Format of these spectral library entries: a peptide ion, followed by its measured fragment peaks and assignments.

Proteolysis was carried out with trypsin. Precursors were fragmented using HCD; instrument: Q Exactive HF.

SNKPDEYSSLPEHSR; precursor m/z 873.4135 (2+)
(129.10, 100.0)
(147.11, 4.4)
(157.06, 3.2)
(157.40, 4.2)
(157.51, 4.3)
(161.24, 2.9)
(175.12, 8.4) y1
(185.06, 3.2) b2-NH3
(202.08, 10.6) b2
(208.11, 4.8)
(209.09, 4.4)
(213.09, 3.6) internal PD
(226.12, 44.0)
(243.15, 5.2) internal NK
(262.15, 7.4) y2
(286.77, 2.8)
(295.14, 12.4)
(303.19, 10.0)
(312.17, 5.0) b3-H2O
(313.15, 18.1) b3-NH3
(330.18, 5.0) b3
(342.13, 9.9) internal PDE
(399.21, 14.3) y3
(403.23, 2.9)
(505.19, 6.6) internal PDEY
(542.26, 6.1) b5
(625.31, 47.7) y5
(633.29, 3.7)
(654.86, 4.3)
(671.30, 2.8) b6
(689.16, 3.4)
(699.81, 3.8) y12-H2O^2
(708.83, 7.5) y12^2
(709.33, 8.0) y12^2+i
(720.23, 3.8)
(737.33, 7.2)
(738.39, 5.3) y6
(744.24, 3.6)
(750.16, 4.9)
(763.86, 3.4) y13-H2O^2
(764.86, 3.4)
(772.87, 16.7) y13^2
(786.53, 4.5)
(796.12, 4.5)
(813.37, 3.5)
(821.44, 2.9)
(823.05, 5.7)
(825.42, 9.7) y7
(833.16, 3.5)
(834.37, 3.3) b7
(835.88, 3.4)
(864.41, 4.3) prec-H2O^2
(864.90, 9.9) prec-NH3^2
(912.45, 26.9) y8
(1075.52, 19.1) y9
(1121.51, 4.3) b10
(1204.56, 22.1) y10
(1306.91, 2.8)
(1319.59, 8.6) y11
(1330.58, 3.1) b12-NH3
(1398.63, 4.5) y12-H2O
(1399.64, 6.6) y12-H2O+i
(1416.44, 4.6)
(1416.64, 96.5) y12
Match confidence: 0.99

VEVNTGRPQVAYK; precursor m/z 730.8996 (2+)
(101.07, 7.5) Imm-Q
(102.06, 6.9) Imm-E
(110.07, 16.4)
(120.08, 7.8)
(129.10, 84.9) y1-H2O
(130.09, 47.2) y1-NH3
(136.08, 49.4) Imm-Y
(143.12, 10.8) internal VA-CO
(147.11, 74.2) y1
(157.13, 8.3)
(171.11, 9.2) internal VA
(175.12, 29.8)
(183.11, 8.6)
(185.13, 7.1)
(197.13, 7.6)
(201.12, 69.9) a2
(204.14, 7.3)
(214.12, 10.0) internal VN
(215.14, 9.3)
(216.10, 21.4) internal NT
(218.15, 7.3)
(227.18, 7.1)
(229.12, 100.0) b2
(243.11, 10.5)
(243.13, 9.7)
(258.15, 7.2)
(260.20, 8.2)
(292.17, 7.5) y2-H2O
(303.18, 21.7)
(310.18, 66.6) y2
(315.17, 8.5) internal VNT
(328.19, 11.6) b3
(358.16, 7.5)
(381.21, 22.9) y3
(416.22, 17.3)
(480.28, 8.1) y4
(491.26, 10.0) b9^2
(540.79, 8.9) b10^2
(567.31, 27.4) y10^2
(576.31, 6.9) b11^2
(616.84, 44.1) y11^2
(681.36, 31.2) y12^2
(705.40, 15.2) y6
(710.40, 7.1)
(722.39, 14.0) prec-NH3^2
(756.40, 14.3) b7
(824.44, 8.0)
(918.52, 21.5) y8
(923.51, 14.8)
(981.52, 15.5) b9
(1005.51, 8.3)
(1019.57, 23.1) y9
(1052.58, 17.2) a10
(1080.58, 20.6) b10
(1086.58, 8.0)
(1116.58, 9.6) y10-NH3
(1123.63, 12.7) a11
(1133.61, 42.7) y10
(1151.62, 57.8) b11
(1215.65, 7.9) y11-NH3
(1232.68, 44.2) y11
(1286.69, 14.9) a12
(1314.68, 25.2) b12
(1332.72, 6.7)
Match confidence: 0.99

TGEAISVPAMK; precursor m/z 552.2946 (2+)
(84.05, 10.8) Imm-E-H2O
(84.08, 24.0) Imm-K-NH3
(86.10, 100.0) Imm-L/I
(87.06, 6.2)
(88.04, 5.6)
(101.07, 7.0)
(102.06, 18.9) Imm-E
(104.05, 4.0) Imm-M
(110.07, 12.3)
(120.08, 25.1)
(129.07, 3.8)
(129.10, 41.3) y1-H2O
(130.09, 11.6) y1-NH3
(131.08, 9.7) a2
(136.08, 25.4)
(141.10, 3.7) internal PA-CO
(143.12, 8.9)
(147.11, 19.0) y1
(155.08, 3.8)
(157.13, 9.9) internal AI-CO
(158.09, 4.0)
(159.08, 28.4) b2
(159.09, 3.7)
(159.11, 3.7)
(169.10, 9.2) internal PA
(171.11, 7.1)
(173.09, 5.9) internal EA-CO
(173.13, 12.4) internal IS-CO
(175.12, 17.7)
(181.10, 3.9)
(183.11, 4.2) internal IS-H2O
(185.13, 6.1) internal AI
(185.17, 6.8)
(186.12, 4.4)
(187.07, 7.8) internal GE
(187.14, 5.6)
(197.13, 5.3) internal VP
(199.18, 5.7)
(200.14, 4.5)
(201.09, 10.5) internal EA
(201.12, 13.3) internal IS
(202.08, 3.9)
(215.14, 8.6)
(226.12, 6.3)
(228.13, 4.1)
(229.12, 6.3)
(233.17, 4.5)
(243.13, 3.9)
(244.13, 4.6)
(244.17, 7.5)
(258.11, 7.9) internal GEA
(270.11, 3.8) b3-H2O
(278.15, 7.2) y2
(288.12, 15.8) b3
(300.14, 5.8) internal PAM
(341.15, 4.6) b4-H2O
(359.16, 10.2) b4
(446.24, 47.7) y4
(545.31, 4.0) y5
(632.35, 18.0) y6
(745.43, 10.5) y7
(760.44, 3.9)
(804.43, 6.4)
(816.47, 7.7) y8
Match confidence: 0.99

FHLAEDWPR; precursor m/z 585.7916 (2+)
(84.05, 9.9) Imm-E-H2O
(84.08, 17.1)
(86.10, 95.7) Imm-L/I
(101.07, 9.4)
(102.06, 8.0) Imm-E
(110.07, 54.7) Imm-H
(120.08, 52.5) Imm-F
(129.07, 4.2)
(129.10, 32.3)
(130.09, 10.9)
(133.07, 4.7)
(136.08, 50.0)
(141.10, 6.1)
(143.12, 5.2)
(147.11, 23.4)
(157.13, 6.6) internal LA-CO
(158.09, 5.5) y1-NH3
(159.08, 5.1)
(159.09, 11.8) Imm-W
(166.06, 22.7)
(169.10, 6.0)
(171.11, 4.5)
(173.13, 6.6)
(175.12, 34.6) y1
(183.15, 5.1)
(185.13, 6.3) internal LA
(185.17, 6.1)
(186.12, 4.7)
(187.11, 4.3)
(187.14, 7.6)
(191.12, 7.3)
(197.13, 5.9)
(199.18, 8.8)
(201.12, 9.2)
(207.11, 9.1)
(211.14, 5.0)
(212.12, 12.9)
(213.16, 5.1)
(215.14, 9.1)
(223.16, 11.6) internal HL-CO
(227.18, 4.6)
(228.13, 4.5)
(229.12, 4.3)
(235.11, 4.6)
(243.13, 4.5)
(244.17, 6.2)
(249.16, 8.8)
(251.15, 14.3) internal HL
(255.15, 13.8) y2-NH3
(257.14, 27.7) a2
(260.20, 5.1)
(268.11, 30.6)
(272.17, 13.2) y2
(285.14, 100.0) b2
(398.22, 21.1) b3
(458.25, 43.5) y3
(512.26, 17.4) y8^2
(568.27, 5.0)
(573.28, 7.5) y4
(607.39, 4.3)
(702.32, 7.4) y5
(773.36, 48.6) y6
(872.44, 4.5)
(886.44, 73.3) y7
Match confidence: 0.99